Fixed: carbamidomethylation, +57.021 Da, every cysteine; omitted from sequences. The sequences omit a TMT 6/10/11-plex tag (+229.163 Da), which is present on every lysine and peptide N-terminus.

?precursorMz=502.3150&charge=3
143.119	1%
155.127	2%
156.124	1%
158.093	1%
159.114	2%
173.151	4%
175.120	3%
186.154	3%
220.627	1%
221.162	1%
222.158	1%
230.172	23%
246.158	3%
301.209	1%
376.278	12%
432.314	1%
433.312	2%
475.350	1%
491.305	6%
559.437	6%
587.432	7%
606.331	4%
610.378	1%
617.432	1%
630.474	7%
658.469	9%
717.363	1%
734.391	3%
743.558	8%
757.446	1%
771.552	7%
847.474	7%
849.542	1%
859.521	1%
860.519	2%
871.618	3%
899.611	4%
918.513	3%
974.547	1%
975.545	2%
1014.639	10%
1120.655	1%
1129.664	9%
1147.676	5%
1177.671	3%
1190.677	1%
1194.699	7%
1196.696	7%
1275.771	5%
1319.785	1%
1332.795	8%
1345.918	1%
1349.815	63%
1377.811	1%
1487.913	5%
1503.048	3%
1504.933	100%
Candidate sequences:
1. KALQDDK [99%]
Theoretical neutral mass: 1503.9229 Da | Backbone bonds with an ion: 6 of 6 | Protein: Glutathione S-transferase (H16_A1090, Q0KCP0) | Protein positions: 210-216 | Precursor neutral mass: 1503.923 Da
Assigned peaks:
143.119	1% "n/a"
155.127	2% "n/a"
156.124	1% "n/a"
158.093	1% "n/a"
159.114	2% "n/a"
173.151	4% "n/a"
175.120	3% "n/a"
186.154	3% "n/a"
220.627	1% "n/a"
221.162	1% "n/a"
222.158	1% "n/a"
230.172	23% "cleaved tag"
246.158	3% "y2++"
301.209	1% "n/a"
376.278	12% "y1"
432.314	1% "n/a"
433.312	2% "n/a"
475.350	1% "n/a"
491.305	6% "y2"
559.437	6% "a1"
587.432	7% "b1"
606.331	4% "y3"
610.378	1% "n/a"
617.432	1% "n/a"
630.474	7% "a2"
658.469	9% "b2"
717.363	1% "y4-NH3"
734.391	3% "y4"
743.558	8% "a3"
757.446	1% "n/a"
771.552	7% "b3"
847.474	7% "y5"
849.542	1% "n/a"
859.521	1% "n/a"
860.519	2% "n/a"
871.618	3% "a4"
899.611	4% "b4"
918.513	3% "y6"
974.547	1% "n/a"
975.545	2% "n/a"
1014.639	10% "b5"
1120.655	1% "n/a"
1129.664	9% "b6"
1147.676	5% "n/a"
1177.671	3% "n/a"
1190.677	1% "n/a"
1194.699	7% "n/a"
1196.696	7% "n/a"
1275.771	5% "n/a"
1319.785	1% "n/a"
1332.795	8% "n/a"
1345.918	1% "n/a"
1349.815	63% "n/a"
1377.811	1% "n/a"
1487.913	5% "n/a"
1503.048	3% "n/a"
1504.933	100% "precursor"

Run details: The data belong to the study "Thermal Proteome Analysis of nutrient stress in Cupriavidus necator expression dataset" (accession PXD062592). Biological source: Cupriavidus necator H16. The sample: strain: H16; material: cells. The protein sample was treated with trypsin for digestion. The instrument used was Q Exactive. Note that fragments of known charge are reported as if singly charged.